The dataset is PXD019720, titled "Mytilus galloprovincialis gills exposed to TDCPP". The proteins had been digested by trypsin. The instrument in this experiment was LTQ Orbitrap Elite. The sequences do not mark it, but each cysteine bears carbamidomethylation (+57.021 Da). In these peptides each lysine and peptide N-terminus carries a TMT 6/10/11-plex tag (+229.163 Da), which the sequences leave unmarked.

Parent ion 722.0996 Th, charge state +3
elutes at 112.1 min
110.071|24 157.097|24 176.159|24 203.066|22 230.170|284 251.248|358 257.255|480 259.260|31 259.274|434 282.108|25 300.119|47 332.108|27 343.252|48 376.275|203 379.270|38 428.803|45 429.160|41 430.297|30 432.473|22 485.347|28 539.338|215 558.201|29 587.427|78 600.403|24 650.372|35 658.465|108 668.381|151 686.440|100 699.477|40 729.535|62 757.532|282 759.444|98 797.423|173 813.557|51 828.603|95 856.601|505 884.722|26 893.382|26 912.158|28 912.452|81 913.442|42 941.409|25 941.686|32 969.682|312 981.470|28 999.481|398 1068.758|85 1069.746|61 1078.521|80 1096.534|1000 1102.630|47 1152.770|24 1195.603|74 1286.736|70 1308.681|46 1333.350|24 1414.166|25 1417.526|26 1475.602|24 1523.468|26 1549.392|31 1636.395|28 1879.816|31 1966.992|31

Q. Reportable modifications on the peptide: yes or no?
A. No.

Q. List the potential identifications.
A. KAVVIVPSDEEYK
Certainty: 99%
Could also be: n/a

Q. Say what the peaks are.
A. 203.066 (int SD) | 230.170 (whole tag) | 282.108 (int PSD-H2O) | 300.119 (int PSD) | 332.108 (int SDE) | 376.275 (y1) | 379.270 (b3++) | 428.803 (b4++) | 429.160 (int PSDE) | 485.347 (b5++) | 539.338 (y2) | 558.201 (int PSDEE) | 587.427 (b1) | 650.372 (y3-H2O) | 658.465 (b2) | 668.381 (y3) | 729.535 (a3) | 757.532 (b3) | 797.423 (y4) | 828.603 (a4) | 856.601 (b4) | 912.452 (y5) | 941.686 (a5) | 969.682 (b5) | 981.470 (y6-H2O) | 999.481 (y6) | 1068.758 (b6) | 1078.521 (y7-H2O) | 1096.534 (y7) | 1195.603 (y8) | 1308.681 (y9)

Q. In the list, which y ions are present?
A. y1, y2, y3, y4, y5, y6, y7, y8 and y9.